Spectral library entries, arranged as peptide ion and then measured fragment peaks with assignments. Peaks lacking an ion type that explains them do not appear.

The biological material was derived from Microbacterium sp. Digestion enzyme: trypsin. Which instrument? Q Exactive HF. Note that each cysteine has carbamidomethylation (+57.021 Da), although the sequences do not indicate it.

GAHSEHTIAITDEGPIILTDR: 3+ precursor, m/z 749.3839
{175.118, 47} (y1)
{183.150, 18} (internal PI-CO)
{211.144, 14} (internal PI)
{268.166, 15} (internal GPI)
{391.192, 22} (y3)
{417.201, 17} (b8²⁺)
{504.277, 44} (y4)
{617.370, 76} (y5)
{702.284, 16} (b7-H2O)
{730.447, 16} (y6)
{815.376, 17} (b8-H2O)
{827.500, 89} (y7)
{833.394, 25} (b8)
{884.524, 100} (y8)
{904.426, 67} (b9)
{1013.567, 43} (y9)
{1128.583, 25} (y10)
{1229.639, 76} (y11)
{1413.761, 18} (y13)
Confidence in the match: high, 99%

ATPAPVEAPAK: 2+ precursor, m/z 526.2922
{84.081, 5} (imm(K-NH3))
{129.102, 15} (y1-H2O)
{141.102, 56} (internal PA-CO)
{145.097, 20} (a2)
{169.097, 64} (internal PA)
{169.134, 6} (internal PV-CO)
{173.092, 18} (b2)
{197.129, 7} (internal PV)
{252.133, 6} (b3-H2O)
{315.202, 22} (y3)
{356.205, 45} (y7²⁺)
{386.240, 12} (y4)
{397.206, 6} (internal APVE)
{440.249, 5} (y9²⁺)
{515.281, 14} (y5)
{614.354, 7} (y6)
{711.404, 100} (y7)
{782.451, 6} (y8)
{879.495, 26} (y9)
Confidence in the match: high, 99%